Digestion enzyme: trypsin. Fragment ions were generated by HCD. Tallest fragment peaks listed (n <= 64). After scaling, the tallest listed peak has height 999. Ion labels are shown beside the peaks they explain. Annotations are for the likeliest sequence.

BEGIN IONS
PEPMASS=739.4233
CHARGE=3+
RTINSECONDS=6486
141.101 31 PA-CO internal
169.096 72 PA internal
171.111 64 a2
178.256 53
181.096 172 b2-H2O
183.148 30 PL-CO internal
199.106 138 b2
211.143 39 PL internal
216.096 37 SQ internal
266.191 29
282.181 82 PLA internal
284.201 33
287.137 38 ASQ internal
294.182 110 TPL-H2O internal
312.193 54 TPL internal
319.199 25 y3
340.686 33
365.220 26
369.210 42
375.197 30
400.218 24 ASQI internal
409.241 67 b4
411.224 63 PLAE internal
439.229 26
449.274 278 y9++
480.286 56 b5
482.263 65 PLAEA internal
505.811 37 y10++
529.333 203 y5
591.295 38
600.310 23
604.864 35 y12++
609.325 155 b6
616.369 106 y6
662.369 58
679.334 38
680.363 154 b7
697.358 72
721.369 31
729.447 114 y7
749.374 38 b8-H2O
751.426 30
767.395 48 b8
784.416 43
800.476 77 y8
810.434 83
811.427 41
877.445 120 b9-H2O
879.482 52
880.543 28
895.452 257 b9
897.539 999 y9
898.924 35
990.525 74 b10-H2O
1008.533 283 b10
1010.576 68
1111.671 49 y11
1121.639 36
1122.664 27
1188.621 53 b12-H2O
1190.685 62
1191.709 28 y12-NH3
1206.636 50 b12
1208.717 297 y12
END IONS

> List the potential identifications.
PTPLAEASQIPTIPALSPLTAK
Match probability: 98%
Other candidates: none in contention

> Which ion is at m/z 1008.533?
Peak at m/z 1008.533, assigned b10: the first 10 residues (PTPLAEASQI), charge 1+.